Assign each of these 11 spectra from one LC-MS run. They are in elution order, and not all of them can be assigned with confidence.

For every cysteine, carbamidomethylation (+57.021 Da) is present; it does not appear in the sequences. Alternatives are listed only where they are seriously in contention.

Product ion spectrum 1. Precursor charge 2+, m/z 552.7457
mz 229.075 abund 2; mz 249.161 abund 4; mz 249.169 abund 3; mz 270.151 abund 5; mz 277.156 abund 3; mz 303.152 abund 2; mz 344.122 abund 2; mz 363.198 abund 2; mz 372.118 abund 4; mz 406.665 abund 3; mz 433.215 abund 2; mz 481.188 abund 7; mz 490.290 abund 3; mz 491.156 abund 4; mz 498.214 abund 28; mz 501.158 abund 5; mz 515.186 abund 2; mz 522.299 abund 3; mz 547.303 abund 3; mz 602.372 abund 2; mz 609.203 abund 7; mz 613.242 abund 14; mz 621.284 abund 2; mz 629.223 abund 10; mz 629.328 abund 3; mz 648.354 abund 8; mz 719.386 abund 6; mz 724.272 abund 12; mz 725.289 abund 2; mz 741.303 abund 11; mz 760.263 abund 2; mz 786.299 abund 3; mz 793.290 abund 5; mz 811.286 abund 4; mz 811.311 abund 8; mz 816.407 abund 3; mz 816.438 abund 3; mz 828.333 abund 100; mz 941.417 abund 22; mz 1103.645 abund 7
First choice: YLSQDCYR (confidence 95%)
Matched intensity: 66%
Stretches of unproven order: C6-R8
Assigned peaks:
249.161 → a2
277.156 → b2
481.188 → y3-NH3
491.156 → internal SQDC
498.214 → y3
613.242 → y4
724.272 → y5-NH3
741.303 → y5
811.311 → y6-NH3
828.333 → y6
941.417 → y7

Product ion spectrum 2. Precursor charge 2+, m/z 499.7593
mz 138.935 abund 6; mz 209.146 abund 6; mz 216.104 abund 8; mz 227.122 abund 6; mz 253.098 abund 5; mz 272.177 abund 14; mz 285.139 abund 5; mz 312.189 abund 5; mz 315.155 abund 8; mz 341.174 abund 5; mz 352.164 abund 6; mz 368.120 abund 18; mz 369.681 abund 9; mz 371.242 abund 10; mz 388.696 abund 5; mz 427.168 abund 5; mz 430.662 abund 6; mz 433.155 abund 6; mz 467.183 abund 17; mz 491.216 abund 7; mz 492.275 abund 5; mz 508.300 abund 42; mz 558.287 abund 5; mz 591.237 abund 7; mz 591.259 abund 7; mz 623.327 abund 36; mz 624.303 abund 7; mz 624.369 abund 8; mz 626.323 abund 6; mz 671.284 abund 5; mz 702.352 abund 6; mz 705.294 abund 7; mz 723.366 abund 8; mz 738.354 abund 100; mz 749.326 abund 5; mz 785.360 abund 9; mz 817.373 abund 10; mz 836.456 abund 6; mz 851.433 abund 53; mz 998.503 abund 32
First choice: FIDDHVPR (confidence 95%)
Matched intensity: 60%
Stretches of unproven order: V6-R8
Assigned peaks:
352.164 → internal DHV
368.120 → internal DDH
369.681 → y6^2
371.242 → y3
491.216 → b4
508.300 → y4
623.327 → y5
738.354 → y6
851.433 → y7
998.503 → parent

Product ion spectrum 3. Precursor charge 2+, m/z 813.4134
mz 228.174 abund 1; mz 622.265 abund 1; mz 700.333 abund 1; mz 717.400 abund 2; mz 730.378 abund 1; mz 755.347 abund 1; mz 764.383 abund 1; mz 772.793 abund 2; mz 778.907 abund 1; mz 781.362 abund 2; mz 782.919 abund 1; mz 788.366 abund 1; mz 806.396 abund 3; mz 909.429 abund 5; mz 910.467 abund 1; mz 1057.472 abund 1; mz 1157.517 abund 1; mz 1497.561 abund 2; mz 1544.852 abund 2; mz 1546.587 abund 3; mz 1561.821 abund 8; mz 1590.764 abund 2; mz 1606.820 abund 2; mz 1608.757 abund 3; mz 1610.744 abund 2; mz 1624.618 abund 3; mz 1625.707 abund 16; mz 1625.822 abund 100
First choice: VKIQTM[Oxidation]PGYANTMR (confidence 85%)
Matched intensity: 65%
Stretches of unproven order: V1-K2, I3-Q4, T5-M6, P7-G8, Y9-R14
Assigned peaks:
228.174 → b2
717.400 → b6
755.347 → y6
909.429 → y8
1157.517 → y10
1625.822 → parent

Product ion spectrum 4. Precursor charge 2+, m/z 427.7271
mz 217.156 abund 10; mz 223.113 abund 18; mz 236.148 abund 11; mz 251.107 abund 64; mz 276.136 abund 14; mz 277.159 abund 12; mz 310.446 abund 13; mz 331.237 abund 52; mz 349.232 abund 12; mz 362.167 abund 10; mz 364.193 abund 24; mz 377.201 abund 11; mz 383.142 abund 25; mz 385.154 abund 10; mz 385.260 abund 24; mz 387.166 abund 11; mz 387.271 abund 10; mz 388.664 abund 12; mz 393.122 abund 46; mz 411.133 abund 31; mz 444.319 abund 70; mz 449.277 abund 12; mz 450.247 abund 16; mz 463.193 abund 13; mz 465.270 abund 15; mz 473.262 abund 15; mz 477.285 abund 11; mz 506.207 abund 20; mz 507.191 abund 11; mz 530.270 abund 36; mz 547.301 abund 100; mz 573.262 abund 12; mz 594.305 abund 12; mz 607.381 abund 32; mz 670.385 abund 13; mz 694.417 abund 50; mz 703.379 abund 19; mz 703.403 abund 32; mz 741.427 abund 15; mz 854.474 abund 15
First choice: CSYLLAK (confidence 70%)
Assigned peaks:
331.237 → y3
383.142 → a3
393.122 → b3-H2O
411.133 → b3
444.319 → y4
506.207 → b4-H2O
607.381 → y5
694.417 → y6

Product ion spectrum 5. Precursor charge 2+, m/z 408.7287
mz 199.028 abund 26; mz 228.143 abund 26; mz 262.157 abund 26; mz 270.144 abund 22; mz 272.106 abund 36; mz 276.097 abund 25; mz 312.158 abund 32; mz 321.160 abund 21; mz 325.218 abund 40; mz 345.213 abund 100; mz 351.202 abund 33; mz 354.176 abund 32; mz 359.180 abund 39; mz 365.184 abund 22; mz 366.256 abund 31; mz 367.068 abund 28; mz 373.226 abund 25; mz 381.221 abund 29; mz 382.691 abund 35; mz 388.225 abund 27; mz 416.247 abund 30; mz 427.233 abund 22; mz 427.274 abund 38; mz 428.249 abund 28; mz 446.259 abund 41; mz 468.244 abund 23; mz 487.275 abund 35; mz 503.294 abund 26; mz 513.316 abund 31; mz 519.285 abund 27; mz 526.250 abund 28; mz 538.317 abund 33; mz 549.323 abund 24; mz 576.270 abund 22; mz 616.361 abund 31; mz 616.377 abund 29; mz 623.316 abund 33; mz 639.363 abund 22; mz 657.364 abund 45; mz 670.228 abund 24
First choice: no reliable match

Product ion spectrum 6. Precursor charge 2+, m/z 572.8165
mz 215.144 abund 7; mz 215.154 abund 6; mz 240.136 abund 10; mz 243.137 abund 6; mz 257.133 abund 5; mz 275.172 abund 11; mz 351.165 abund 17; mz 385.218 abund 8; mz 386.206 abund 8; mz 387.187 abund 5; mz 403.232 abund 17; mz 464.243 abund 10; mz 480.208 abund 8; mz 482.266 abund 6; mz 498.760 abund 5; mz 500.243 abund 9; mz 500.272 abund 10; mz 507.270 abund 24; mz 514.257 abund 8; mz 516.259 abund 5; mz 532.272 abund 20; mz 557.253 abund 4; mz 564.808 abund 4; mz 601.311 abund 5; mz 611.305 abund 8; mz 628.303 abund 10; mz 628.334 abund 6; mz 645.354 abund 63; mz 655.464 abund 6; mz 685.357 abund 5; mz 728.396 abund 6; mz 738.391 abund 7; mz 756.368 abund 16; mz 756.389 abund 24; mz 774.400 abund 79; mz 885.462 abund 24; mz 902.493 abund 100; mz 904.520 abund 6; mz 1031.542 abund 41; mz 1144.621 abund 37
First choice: LEKEQELQK (confidence 95%)
Matched intensity: 69%
Stretches of unproven order: E6-L7, Q8-K9
Assigned peaks:
243.137 → b2
275.172 → y2
386.206 → internal KEQ
387.187 → internal EKE
482.266 → b4-H2O
500.272 → b4
507.270 → y8-H2O^2
611.305 → b5-NH3
628.334 → b5
645.354 → y5
756.389 → y6-H2O
774.400 → y6
885.462 → y7-NH3
902.493 → y7
1031.542 → y8
1144.621 → parent

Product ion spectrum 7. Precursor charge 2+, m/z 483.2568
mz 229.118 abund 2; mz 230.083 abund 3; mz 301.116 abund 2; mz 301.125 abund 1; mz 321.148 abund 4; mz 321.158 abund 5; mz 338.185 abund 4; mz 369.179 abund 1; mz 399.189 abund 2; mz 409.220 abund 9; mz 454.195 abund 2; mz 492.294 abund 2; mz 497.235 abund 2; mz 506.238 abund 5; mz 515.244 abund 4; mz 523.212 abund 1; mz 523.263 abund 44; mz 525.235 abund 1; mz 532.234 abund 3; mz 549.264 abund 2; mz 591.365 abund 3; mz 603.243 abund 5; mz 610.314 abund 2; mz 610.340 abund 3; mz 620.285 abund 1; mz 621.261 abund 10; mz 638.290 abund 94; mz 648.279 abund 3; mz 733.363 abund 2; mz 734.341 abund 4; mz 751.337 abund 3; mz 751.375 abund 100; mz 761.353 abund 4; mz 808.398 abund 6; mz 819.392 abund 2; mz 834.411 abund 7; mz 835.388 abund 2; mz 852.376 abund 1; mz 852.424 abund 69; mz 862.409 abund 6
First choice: LTLDNAYR (confidence 99%)
Matched intensity: 83%
Stretches of unproven order: Y7-R8
Assigned peaks:
229.118 → internal LD
301.116 → internal DNA
321.158 → y2-NH3
338.185 → y2
409.220 → y3
506.238 → y4-NH3
523.263 → y4
620.285 → y5-H2O
621.261 → y5-NH3
638.290 → y5
733.363 → y6-H2O
751.375 → y6
834.411 → y7-H2O
835.388 → y7-NH3
852.424 → y7

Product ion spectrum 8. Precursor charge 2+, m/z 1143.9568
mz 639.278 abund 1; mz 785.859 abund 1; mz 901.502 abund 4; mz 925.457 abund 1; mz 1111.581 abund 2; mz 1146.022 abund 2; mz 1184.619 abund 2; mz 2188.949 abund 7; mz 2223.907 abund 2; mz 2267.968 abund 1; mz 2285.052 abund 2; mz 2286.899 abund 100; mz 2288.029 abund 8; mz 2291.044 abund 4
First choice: unknown

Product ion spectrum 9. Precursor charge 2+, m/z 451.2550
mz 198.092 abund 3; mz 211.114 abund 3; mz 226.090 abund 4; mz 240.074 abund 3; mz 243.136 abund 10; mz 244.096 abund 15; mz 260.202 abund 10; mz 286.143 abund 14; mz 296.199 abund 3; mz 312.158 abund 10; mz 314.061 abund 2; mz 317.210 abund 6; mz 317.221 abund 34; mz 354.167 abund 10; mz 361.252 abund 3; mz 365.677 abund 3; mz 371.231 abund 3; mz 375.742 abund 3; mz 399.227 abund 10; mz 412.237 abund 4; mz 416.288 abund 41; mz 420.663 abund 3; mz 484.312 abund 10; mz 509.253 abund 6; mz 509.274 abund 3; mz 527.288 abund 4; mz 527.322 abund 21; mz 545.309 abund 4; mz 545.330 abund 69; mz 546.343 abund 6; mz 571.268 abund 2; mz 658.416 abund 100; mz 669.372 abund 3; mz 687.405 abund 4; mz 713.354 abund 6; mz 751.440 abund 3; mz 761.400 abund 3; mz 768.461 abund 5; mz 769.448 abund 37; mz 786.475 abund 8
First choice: DQLEVGLK (confidence 98%)
Matched intensity: 77%
Stretches of unproven order: L7-K8
Assigned peaks:
243.136 → internal LE
244.096 → b2
260.202 → y2
286.143 → internal EVG
317.221 → y3
399.227 → internal LEVG
416.288 → y4
527.322 → y5-H2O
545.330 → y5
658.416 → y6
768.461 → y7-H2O
769.448 → y7-NH3
786.475 → y7

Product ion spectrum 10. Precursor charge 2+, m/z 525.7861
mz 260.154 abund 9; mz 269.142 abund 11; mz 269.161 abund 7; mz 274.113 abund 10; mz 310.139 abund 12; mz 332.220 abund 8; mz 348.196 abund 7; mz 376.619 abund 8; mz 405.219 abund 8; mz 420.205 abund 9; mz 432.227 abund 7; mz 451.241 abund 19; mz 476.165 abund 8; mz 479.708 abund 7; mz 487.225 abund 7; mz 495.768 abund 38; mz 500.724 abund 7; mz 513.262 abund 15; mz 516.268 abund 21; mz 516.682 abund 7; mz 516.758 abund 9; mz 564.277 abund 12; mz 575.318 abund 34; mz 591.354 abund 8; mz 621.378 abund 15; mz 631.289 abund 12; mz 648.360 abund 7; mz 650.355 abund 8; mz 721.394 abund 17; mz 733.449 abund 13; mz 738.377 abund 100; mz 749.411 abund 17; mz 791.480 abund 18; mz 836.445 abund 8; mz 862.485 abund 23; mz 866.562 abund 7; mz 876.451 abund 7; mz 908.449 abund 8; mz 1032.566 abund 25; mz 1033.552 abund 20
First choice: no peptide assigned

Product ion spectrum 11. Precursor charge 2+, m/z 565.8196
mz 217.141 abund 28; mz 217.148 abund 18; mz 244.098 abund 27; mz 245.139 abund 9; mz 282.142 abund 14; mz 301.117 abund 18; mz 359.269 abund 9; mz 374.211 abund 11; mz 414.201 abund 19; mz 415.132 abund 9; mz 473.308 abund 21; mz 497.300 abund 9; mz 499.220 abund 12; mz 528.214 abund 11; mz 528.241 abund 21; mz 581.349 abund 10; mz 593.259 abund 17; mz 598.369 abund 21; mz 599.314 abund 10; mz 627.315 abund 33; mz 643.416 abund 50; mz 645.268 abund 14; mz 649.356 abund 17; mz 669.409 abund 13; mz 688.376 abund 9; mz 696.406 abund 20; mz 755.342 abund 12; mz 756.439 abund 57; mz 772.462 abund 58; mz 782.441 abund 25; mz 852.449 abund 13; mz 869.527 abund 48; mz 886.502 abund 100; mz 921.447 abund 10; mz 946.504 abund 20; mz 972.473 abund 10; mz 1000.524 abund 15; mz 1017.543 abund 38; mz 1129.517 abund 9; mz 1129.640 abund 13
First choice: LMNEGINVLK (confidence 98%)
Matched intensity: 40%
Stretches of unproven order: G5-I6, V8-K10
Assigned peaks:
301.117 → internal NEG
359.269 → y3
414.201 → internal NEGI
473.308 → y4
528.214 → b5-NH3
643.416 → y6
755.342 → b7-NH3
772.462 → y7
886.502 → y8
1000.524 → y9-NH3
1017.543 → y9

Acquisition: Protein digestion was performed with trypsin. Measured on timsTOF Pro.